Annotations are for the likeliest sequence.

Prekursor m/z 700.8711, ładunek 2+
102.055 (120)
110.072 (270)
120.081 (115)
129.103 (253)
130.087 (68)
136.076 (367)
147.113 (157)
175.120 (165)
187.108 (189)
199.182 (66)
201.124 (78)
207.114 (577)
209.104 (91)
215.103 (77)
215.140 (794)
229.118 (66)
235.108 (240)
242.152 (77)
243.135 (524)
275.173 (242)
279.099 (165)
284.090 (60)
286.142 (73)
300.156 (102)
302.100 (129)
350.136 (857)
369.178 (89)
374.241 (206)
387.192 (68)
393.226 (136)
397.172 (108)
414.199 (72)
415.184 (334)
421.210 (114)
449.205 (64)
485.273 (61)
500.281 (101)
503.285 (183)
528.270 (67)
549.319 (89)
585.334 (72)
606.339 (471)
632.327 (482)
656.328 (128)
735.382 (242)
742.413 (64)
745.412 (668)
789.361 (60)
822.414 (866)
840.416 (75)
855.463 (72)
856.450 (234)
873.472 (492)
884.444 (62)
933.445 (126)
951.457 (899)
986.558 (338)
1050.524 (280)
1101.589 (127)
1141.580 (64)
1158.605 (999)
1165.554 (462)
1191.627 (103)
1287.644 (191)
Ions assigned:
- y1 +K, 147.113
- y3 +GA, 275.173
- y4 +V, 374.241
- y5 +E, 503.285
- y6 +E, 632.327
- y7 +I, 745.412
- y8 +Q, 873.472
- y9 +L, 986.558
- y10 +D, 1101.589
- y11 +G, 1158.605
- y12 +E, 1287.644
- b2 +LE, 243.135
- b3 +G, 300.156
- b4 +D, 415.184
- b5 +L, 528.270
- b6 +Q, 656.328
- y1-H2O, 129.103
- y1-NH3, 130.087
- y2-NH3, 201.124
- y5-H2O, 485.273
- y8-H2O, 855.463
- y8-NH3, 856.450
- y11-NH3, 1141.580
- b4-H2O, 397.172
- a2, 215.140
- a4, 387.192
- internal DL, 229.118
- internal LQ, 242.152
- internal EGD-H2O, 284.090
- internal GDL, 286.142
- internal EGD, 302.100
- internal GDLQ, 414.199
- imm. E, 102.055
Sequence: LEGDLQIEEVGAK
Confidence in the match: confident, 99%
Theoretical neutral mass: 1399.7195 Da
Intensity explained: 50%
Bond coverage: 11 of 12
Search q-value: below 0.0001
Taxon: Methanococcus maripaludis
Order not fixed by the main ion series: G11-A12
Another precursor seems to contribute: AYDVESEGGVAFR/2 at m/z 700.33, with y1 175.120, b2 235.108, b3 350.136, y3 393.226, b4 449.205, y5 549.319, y6 606.339, y7 735.382, y8 822.414, y9 951.457, y10 1050.524, y11 1165.554

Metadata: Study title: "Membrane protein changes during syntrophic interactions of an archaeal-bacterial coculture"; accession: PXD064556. The study covers Nitratidesulfovibrio vulgaris str. Hildenborough and Methanococcus maripaludis S2. Conditions of this sample: material: whole cells; medium: CCMA medium, anaerobic, 37 °C; time: stationary phase. Digestion enzyme: trypsin. Acquired on Orbitrap Exploris 480 with HCD.